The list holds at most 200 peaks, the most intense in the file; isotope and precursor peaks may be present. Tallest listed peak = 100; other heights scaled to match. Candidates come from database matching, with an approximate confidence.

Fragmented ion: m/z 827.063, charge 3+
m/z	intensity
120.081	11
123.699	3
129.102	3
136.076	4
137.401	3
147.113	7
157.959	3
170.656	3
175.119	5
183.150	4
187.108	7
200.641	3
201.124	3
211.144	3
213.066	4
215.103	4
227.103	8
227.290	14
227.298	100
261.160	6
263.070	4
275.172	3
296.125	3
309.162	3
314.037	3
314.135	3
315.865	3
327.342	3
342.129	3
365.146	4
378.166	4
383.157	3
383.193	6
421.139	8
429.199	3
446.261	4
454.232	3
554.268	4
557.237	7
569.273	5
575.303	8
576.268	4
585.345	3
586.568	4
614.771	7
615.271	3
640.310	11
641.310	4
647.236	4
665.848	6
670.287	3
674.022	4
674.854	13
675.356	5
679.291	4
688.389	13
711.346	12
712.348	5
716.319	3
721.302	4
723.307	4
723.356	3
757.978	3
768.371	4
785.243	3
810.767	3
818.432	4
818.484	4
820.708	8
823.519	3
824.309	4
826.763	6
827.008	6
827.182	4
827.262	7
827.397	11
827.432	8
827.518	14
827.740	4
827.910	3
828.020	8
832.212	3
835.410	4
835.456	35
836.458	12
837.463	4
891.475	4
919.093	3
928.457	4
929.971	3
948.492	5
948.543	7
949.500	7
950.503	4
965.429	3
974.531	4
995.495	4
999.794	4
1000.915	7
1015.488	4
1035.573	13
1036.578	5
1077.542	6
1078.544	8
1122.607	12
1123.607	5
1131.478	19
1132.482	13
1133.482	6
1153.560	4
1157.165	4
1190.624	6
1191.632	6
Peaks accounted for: 147.113 (y1 +K); 446.261 (y4 +DAI); 575.303 (y5 +E); 688.389 (y6 +I); 835.456 (y7 +F); 948.543 (y8 +I); 1035.573 (y9 +S); 1122.607 (y10 +S); 674.854 (y12^2 +PE); 211.144 (b2 +PL); 383.193 (b4 +GD); 569.273 (b5 +W); 640.310 (b6 +A); 711.346 (b7 +A); 768.371 (b8 +G); 1131.478 (b11 +TM[Oxidation]D); 129.102 (y1-H2O); 818.432 (y7-NH3); 665.848 (y12-H2O^2); 723.356 (y13-H2O^2); 183.150 (a2); 296.125 (int. PES-H2O); 314.135 (int. PES); 342.129 (int. DPE); 421.139 (int. GTM[Oxidation]D); 429.199 (int. IEDA); 120.081 (immonium F); 641.310 (b6 M+1); 675.356 (y12^2 M+1); 712.348 (b7 M+1); 836.458 (y7 M+1); 837.463 (y7 M+2); 1036.578 (y9 M+1); 1123.607 (y10 M+1); 1132.482 (b11 M+1); 1133.482 (b11 M+2)
Top candidate: PLGDWAAGTM[Oxidation]DPESSIFIEDAIK
Match confidence: high
Modified residues: oxidation on M10; Elemental formula: C110H167N25O38S; Calculated mass: 2478.1625 Da; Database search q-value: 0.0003; From protein: Apolipoprotein L1 (APOL1, O14791); Taxon: Homo sapiens; Precursor neutral mass: 2478.167 Da; Residues whose order the peaks leave open: P1-L2, G3-D4, T9-D11, P12-E13, D20-I22

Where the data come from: Derived from Homo sapiens. The digest was prepared with trypsin. Which instrument and fragmentation? Orbitrap Exploris 480 and HCD.